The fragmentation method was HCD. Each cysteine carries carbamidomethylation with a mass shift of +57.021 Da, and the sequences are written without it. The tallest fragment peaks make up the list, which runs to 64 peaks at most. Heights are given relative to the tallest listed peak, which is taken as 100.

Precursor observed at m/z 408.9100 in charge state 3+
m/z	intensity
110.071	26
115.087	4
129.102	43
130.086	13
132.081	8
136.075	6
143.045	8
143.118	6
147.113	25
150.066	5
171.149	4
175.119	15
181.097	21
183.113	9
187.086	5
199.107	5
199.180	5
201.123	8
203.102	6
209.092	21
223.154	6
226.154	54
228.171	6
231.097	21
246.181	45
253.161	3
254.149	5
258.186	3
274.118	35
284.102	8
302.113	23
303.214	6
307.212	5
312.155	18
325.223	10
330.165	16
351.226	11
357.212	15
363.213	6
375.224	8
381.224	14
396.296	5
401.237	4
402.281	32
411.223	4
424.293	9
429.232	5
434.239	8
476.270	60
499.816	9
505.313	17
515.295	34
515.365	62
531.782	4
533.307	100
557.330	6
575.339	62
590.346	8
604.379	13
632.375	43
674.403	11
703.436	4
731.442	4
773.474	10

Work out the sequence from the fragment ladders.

Neutral precursor mass: 1223.708 Da, from m/z 408.9100 at charge 3+.

In the y series, reading runs from the C-terminus and begins at water plus a proton (19.018):
y1 147.113: +128.095 = K
y2 246.181: +99.068 = V
y3 375.224: +129.043 = E
y4 476.270: +101.046 = T
y5 575.339: +99.069 = V
y6 674.403: +99.064 = V
y7 773.474: +99.071 = V
Final y -> MH+: 451.24 = a stretch that the mass alone does not identify

Partial sequence: (451.24 Da)VVVTEVK.

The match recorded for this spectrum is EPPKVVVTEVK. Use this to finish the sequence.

451.24 = EPPK (calculated 451.243)
The peptide's calculated mass is 1223.713 Da.

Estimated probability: 99%
Annotation: {"y1-H2O": 129.102, "y1-NH3": 130.086, "y1": 147.113, "internal VT-H2O": 183.113, "a2": 199.107, "internal VT": 201.123, "internal TE-CO": 203.102, "b2-H2O": 209.092, "internal PK": 226.154, "y2-H2O": 228.171, "internal TE": 231.097, "y2": 246.181, "internal VTE-H2O": 312.155, "internal PKV": 325.223, "internal VTE": 330.165, "y3-H2O": 357.212, "y3": 375.224, "internal PKVV": 424.293, "internal VVTE": 429.232, "b4-H2O": 434.239, "y4": 476.270, "y9++": 499.816, "b5-H2O": 533.307, "y5-H2O": 557.330, "y5": 575.339, "b6-H2O": 632.375, "y6": 674.403, "b7-H2O": 731.442, "y7": 773.474}